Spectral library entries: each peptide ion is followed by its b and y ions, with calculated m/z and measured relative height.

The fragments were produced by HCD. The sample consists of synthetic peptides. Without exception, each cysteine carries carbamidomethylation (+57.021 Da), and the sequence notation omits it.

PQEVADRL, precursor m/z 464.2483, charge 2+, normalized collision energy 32
132.102 4 y1
226.119 45 b2
287.171 2 y5^2
288.203 26 y2
355.161 14 b3
398.701 2 b7^2
403.230 8 y3
454.230 3 b4
474.267 33 y4
573.336 42 y5
702.378 100 y6
796.395 1 b7
830.437 66 y7

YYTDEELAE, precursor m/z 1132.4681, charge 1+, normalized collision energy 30
148.060 11 y1
219.098 28 y2
327.134 100 b2
332.182 9 y3
428.182 48 b3
543.209 55 b4
672.251 50 b5
801.294 52 b6
914.378 11 b7

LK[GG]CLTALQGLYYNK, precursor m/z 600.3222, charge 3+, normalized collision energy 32
147.113 15 y1
261.156 34 y2
356.229 7 b2
365.699 6 b5^2
401.218 11 b6^2
424.219 38 y3
516.260 12 b3
587.282 48 y4
629.344 9 b4
700.366 18 y5
730.392 12 b5
757.388 100 y6
801.429 76 b6
885.446 35 y7
914.513 16 b7
998.531 11 y8
1069.568 6 y9
1099.593 5 b9

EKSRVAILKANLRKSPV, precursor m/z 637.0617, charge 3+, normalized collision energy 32
215.139 100 y2
302.171 14 y3
392.737 7 b7^2
442.769 29 y8^2
449.279 7 b8^2
506.817 29 y9^2
513.327 14 b9^2
548.846 21 b10^2
563.359 14 y10^2
586.367 14 y5
671.383 14 b6
699.451 14 y6
740.460 14 b13^2
784.468 50 b7
804.507 29 b14^2
813.494 36 y7
826.520 14 y15^2
848.023 29 b15^2
884.531 93 y8
897.552 57 b8
1012.626 29 y9

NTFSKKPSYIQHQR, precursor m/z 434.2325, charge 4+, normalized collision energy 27
175.119 6 y1
216.098 12 b2
220.622 8 y3^2
284.651 1 y4^2
303.178 12 y2
341.193 4 y5^2
343.514 25 y8^3
386.212 3 y9^3
422.725 7 y6^2
428.911 7 y10^3
440.236 31 y3
450.198 1 b4
457.921 31 y11^3
466.241 15 y7^2
506.944 100 y12^3
514.767 69 y8^2
540.627 51 y13^3
568.295 29 y4
578.293 5 b5
578.815 15 y9^2
642.862 6 y10^2
681.379 9 y5
686.378 16 y11^2
706.388 1 b6
759.912 2 y12^2
844.442 5 y6
931.474 6 y7
1028.527 7 y8

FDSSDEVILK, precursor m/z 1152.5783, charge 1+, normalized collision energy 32
147.113 20 y1
260.197 31 y2
263.103 18 b2
350.135 15 b3
373.281 49 y3
472.349 43 y4
552.194 29 b5
601.392 24 y5
681.236 86 b6
780.305 100 b7
803.451 9 y7
890.483 33 y8
893.389 37 b8

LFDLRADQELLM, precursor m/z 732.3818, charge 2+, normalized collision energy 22
150.058 9 y1
261.160 3 b2
263.142 41 y2
376.187 2 b3
376.226 3 y3
505.269 2 y4
544.772 43 b9^2
601.314 100 b10^2
645.372 3 b5
657.856 41 b11^2
716.409 1 b6
831.436 2 b7
959.495 4 b8
1088.537 19 b9
1201.621 45 b10
1203.604 2 y10
1314.705 6 b11

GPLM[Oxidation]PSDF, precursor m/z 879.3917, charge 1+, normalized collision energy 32
155.081 20 b2
166.086 8 y1
268.166 86 b3
281.113 11 y2
368.145 11 y3
415.201 86 b4
465.198 100 y4
512.254 6 b5
612.233 13 y5
714.313 13 b7